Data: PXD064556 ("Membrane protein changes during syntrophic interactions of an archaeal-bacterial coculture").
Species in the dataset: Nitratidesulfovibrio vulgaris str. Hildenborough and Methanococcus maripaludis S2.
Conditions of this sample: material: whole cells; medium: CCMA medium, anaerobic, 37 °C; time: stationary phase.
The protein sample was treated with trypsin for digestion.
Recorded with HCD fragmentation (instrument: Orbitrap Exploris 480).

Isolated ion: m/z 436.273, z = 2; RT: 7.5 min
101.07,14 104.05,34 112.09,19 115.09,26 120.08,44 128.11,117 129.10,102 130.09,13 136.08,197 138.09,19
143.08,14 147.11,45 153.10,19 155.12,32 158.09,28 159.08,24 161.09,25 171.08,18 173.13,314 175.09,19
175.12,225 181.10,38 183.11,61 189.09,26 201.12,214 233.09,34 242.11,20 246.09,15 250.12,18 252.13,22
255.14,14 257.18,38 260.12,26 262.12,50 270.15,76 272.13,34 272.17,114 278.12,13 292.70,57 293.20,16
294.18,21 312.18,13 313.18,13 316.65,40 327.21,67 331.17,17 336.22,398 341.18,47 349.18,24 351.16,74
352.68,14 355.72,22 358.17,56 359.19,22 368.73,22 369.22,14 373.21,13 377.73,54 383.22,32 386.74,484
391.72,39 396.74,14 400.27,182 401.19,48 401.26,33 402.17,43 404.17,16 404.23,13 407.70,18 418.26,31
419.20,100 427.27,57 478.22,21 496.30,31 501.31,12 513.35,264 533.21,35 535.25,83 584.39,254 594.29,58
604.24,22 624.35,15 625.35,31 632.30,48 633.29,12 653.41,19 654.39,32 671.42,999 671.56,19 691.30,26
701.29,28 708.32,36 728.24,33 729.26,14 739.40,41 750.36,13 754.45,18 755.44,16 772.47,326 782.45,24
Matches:
1) VTSAIKPR [near certain]
Molecular formula: C38H70N12O11
Calculated mass: 870.5287 Da
Protein's organism: Nitratidesulfovibrio vulgaris
Order not fixed by the main ion series: none
Annotation: {"y6": 671.42, "y7^2": 386.74, "y6^2": 336.22, "y7": 772.47, "a2": 173.13, "y4": 513.35, "y5": 584.39, "y1": 175.12, "b2": 201.12, "y3": 400.27, "y2": 272.17, "b3-H2O": 270.15, "y6-H2O^2": 327.21, "b2-H2O": 183.11, "p-H2O^2": 427.27, "y5^2": 292.70, "y7-H2O^2": 377.73, "b4-H2O": 341.18, "y4^2": 257.18, "y1-NH3": 158.09, "int SA": 159.08, "b4": 359.19, "R-NH3 immonium": 112.09, "y6-H2O": 653.41, "y7-H2O": 754.45, "y7-NH3": 755.44, "y2-NH3": 255.14}